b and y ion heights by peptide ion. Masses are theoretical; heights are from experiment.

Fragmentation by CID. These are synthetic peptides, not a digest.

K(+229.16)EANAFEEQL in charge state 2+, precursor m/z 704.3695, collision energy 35
	1148.58 | 11 <b(8)>
	1050.47 | 19 <y(9)>
	1019.54 | 17 <b(7)>
	921.43 | 7 <y(8)>
	890.49 | 24 <b(6)>
	850.39 | 2 <y(7)>
	743.42 | 19 <b(5)>
	736.35 | 100 <y(6)>
	672.39 | 38 <b(4)>
	665.31 | 14 <y(5)>
	638.82 | 17 <b(9)²⁺>
	574.79 | 26 <b(8)²⁺>
	558.34 | 11 <b(3)>
	518.25 | 16 <y(4)>
	510.27 | 5 <b(7)²⁺>
	487.31 | 38 <b(2)>
	445.75 | 3 <b(6)²⁺>
	389.20 | 8 <y(3)>
	372.22 | 8 <b(5)²⁺>
	260.16 | 9 <y(2)>

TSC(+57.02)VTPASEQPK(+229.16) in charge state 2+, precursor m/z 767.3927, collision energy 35
	1185.67 | 4 <y(9)>
	1086.60 | 25 <y(8)>
	1061.46 | 15 <b(10)>
	985.55 | 100 <y(7)>
	933.40 | 6 <b(9)>
	888.50 | 3 <y(6)>
	817.46 | 12 <y(5)>
	804.36 | 2 <b(8)>
	730.43 | 7 <y(4)>
	717.32 | 5 <b(7)>
	673.35 | 10 <y(10)²⁺>
	601.39 | 11 <y(3)>
	549.23 | 11 <b(5)>
	543.80 | 8 <y(8)²⁺>
	493.28 | 12 <y(7)²⁺>
	473.33 | 36 <y(2)>
	448.19 | 3 <b(4)>
	376.28 | 3 <y(1)>
	349.12 | 2 <b(3)>

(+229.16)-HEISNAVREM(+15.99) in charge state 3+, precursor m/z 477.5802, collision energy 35
	881.47 | 1 <b(6)>
	822.38 | 31 <y(7)>
	810.43 | 2 <b(5)>
	735.35 | 21 <y(6)>
	696.39 | 10 <b(4)>
	633.34 | 18 <b(9)²⁺>
	621.30 | 30 <y(5)>
	609.36 | 29 <b(3)>
	568.82 | 7 <b(8)²⁺>
	550.27 | 57 <y(4)>
	532.76 | 3 <y(9)²⁺>
	496.27 | 31 <b(2)>
	490.77 | 4 <b(7)²⁺>
	468.23 | 22 <y(8)²⁺>
	451.20 | 53 <y(3)>
	441.24 | 100 <b(6)²⁺>
	411.69 | 18 <y(7)²⁺>
	405.72 | 32 <b(5)²⁺>
	368.18 | 7 <y(6)²⁺>
	367.23 | 15 <b(1)>
	348.70 | 31 <b(4)²⁺>
	311.15 | 3 <y(5)²⁺>
	305.18 | 37 <b(3)²⁺>
	295.10 | 2 <y(2)>
	275.64 | 1 <y(4)²⁺>
	248.64 | 13 <b(2)²⁺>
	184.12 | 1 <b(1)²⁺>
	166.05 | 3 <y(1)>

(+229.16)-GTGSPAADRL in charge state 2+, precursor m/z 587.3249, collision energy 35
	887.46 | 48 <y(9)>
	886.45 | 100 <b(8)>
	786.41 | 7 <y(8)>
	771.42 | 21 <b(7)>
	729.39 | 4 <y(7)>
	700.38 | 28 <b(6)>
	642.36 | 12 <y(6)>
	629.35 | 4 <b(5)>
	545.30 | 7 <y(5)>
	532.29 | 84 <b(4)>
	521.78 | 38 <b(9)²⁺>
	474.27 | 10 <y(4)>
	445.26 | 4 <b(3)>
	403.23 | 2 <y(3)>
	388.24 | 4 <b(2)>
	288.20 | 56 <y(2)>
	287.19 | 4 <b(1)>
	273.16 | 2 <y(5)²⁺>

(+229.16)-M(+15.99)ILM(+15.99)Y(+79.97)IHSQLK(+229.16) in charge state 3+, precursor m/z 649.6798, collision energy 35
	1106.52 | 12 <b(6)>
	993.44 | 3 <b(5)>
	954.59 | 1 <y(6)>
	841.51 | 11 <y(5)>
	785.92 | 15 <y(10)²⁺>
	750.41 | 4 <b(4)>
	729.37 | 14 <y(9)²⁺>
	704.45 | 38 <y(4)>
	665.81 | 9 <b(8)²⁺>
	622.29 | 100 <b(7)²⁺>
	617.42 | 61 <y(3)>
	603.37 | 7 <b(3)>
	599.32 | 10 <y(7)²⁺>
	490.29 | 8 <b(2)>
	489.36 | 20 <y(2)>
	477.80 | 2 <y(6)²⁺>
	421.26 | 13 <y(5)²⁺>
	377.21 | 8 <b(1)>
	376.28 | 24 <y(1)>

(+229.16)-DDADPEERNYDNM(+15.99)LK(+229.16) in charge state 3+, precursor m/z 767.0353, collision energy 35
	1028.53 | 7 <y(6)>
	1001.43 | 2 <b(7)>
	977.95 | 2 <y(14)²⁺>
	920.44 | 7 <y(13)²⁺>
	905.87 | 4 <b(13)²⁺>
	872.38 | 10 <b(6)>
	865.47 | 2 <y(5)>
	827.41 | 60 <y(11)²⁺>
	775.33 | 17 <b(11)²⁺>
	750.44 | 12 <y(4)>
	717.82 | 1 <b(10)²⁺>
	714.36 | 12 <y(9)²⁺>
	649.84 | 2 <y(8)²⁺>
	646.29 | 100 <b(4)>
	636.40 | 1 <y(3)>
	531.26 | 1 <b(3)>
	489.36 | 1 <y(2)>
	460.22 | 10 <b(2)>
	376.28 | 2 <y(1)>
	345.20 | 2 <b(1)>

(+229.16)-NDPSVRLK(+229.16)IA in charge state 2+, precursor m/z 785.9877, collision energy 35
	1227.76 | 1 <y(9)>
	1112.74 | 36 <y(8)>
	1015.68 | 1 <y(7)>
	829.58 | 1 <y(5)>
	742.39 | 4 <b(5)>
	741.46 | 10 <b(9)²⁺>
	684.92 | 9 <b(8)²⁺>
	673.48 | 5 <y(4)>
	643.32 | 1 <b(4)>
	614.38 | 3 <y(9)²⁺>
	560.40 | 2 <y(3)>
	556.87 | 100 <y(8)²⁺>
	459.24 | 27 <b(2)>
	344.21 | 3 <b(1)>